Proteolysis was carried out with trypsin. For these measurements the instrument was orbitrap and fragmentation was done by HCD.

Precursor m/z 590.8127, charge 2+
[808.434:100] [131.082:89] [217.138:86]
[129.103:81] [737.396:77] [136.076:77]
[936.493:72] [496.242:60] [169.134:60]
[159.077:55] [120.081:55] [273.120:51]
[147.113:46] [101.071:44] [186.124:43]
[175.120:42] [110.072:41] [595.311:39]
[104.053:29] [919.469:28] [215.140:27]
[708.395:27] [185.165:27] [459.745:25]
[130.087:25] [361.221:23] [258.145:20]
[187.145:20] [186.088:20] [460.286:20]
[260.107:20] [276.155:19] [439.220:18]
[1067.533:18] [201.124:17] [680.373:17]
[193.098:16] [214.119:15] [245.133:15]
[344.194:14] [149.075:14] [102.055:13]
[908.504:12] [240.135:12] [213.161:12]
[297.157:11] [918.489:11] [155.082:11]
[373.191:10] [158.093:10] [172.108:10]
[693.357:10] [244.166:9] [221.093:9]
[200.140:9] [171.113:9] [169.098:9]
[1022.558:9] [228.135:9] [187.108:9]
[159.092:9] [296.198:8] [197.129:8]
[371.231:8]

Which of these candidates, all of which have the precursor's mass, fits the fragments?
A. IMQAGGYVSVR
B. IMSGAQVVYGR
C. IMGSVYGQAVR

A; IMQAGGYVSVR.

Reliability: 0.99
Peak annotations:
m/z 101.071: Imm-Q
m/z 104.053: Imm-M
m/z 136.076: Imm-Y
m/z 158.093: y1-NH3
m/z 175.120: y1
m/z 186.088: AGG internal
m/z 217.138: a2
m/z 245.133: b2
m/z 344.194: y3-NH3
m/z 361.221: y3
m/z 373.191: b3
m/z 459.745: y9-H2O(2+)
m/z 460.286: y4
m/z 680.373: y6
m/z 737.396: y7
m/z 808.434: y8
m/z 918.489: y9-H2O
m/z 919.469: y9-NH3
m/z 936.493: y9
m/z 1067.533: y10